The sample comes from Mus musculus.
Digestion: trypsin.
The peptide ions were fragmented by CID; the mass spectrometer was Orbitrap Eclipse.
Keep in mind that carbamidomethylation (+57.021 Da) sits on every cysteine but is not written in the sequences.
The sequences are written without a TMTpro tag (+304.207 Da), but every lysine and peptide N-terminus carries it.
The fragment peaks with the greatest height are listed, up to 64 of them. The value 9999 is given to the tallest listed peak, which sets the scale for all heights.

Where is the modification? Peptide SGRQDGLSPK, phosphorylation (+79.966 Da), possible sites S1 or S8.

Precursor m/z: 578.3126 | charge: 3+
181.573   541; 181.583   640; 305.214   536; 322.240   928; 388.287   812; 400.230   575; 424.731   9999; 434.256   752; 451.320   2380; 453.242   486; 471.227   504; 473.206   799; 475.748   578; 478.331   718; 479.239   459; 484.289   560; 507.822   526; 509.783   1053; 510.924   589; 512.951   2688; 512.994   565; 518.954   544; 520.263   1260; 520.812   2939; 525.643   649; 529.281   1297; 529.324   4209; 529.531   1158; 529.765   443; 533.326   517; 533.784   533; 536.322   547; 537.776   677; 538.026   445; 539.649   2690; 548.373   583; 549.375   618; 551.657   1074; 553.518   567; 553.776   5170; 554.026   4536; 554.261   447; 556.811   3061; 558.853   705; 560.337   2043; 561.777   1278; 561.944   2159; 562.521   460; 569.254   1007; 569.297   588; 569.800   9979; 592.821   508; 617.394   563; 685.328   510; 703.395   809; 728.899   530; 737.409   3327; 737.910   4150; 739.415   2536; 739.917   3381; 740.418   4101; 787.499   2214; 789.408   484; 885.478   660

Ion evidence (b5²⁺ at 424.731, b7²⁺ at 509.783 and y5 at 885.478) fits S8, not S1. SGRQDGLS(ph)PK, modified at S8.

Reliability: 98%
Peak annotations: 424.731 -> b5²⁺ | 451.320 -> y1 | 787.499 -> y5-H3PO4 | 509.783 -> b7²⁺ | 885.478 -> y5 | 548.373 -> y2 | 617.394 -> y3-H3PO4 | 305.214 -> whole tag | 592.821 -> b9-H3PO4²⁺ | 453.242 -> b6²⁺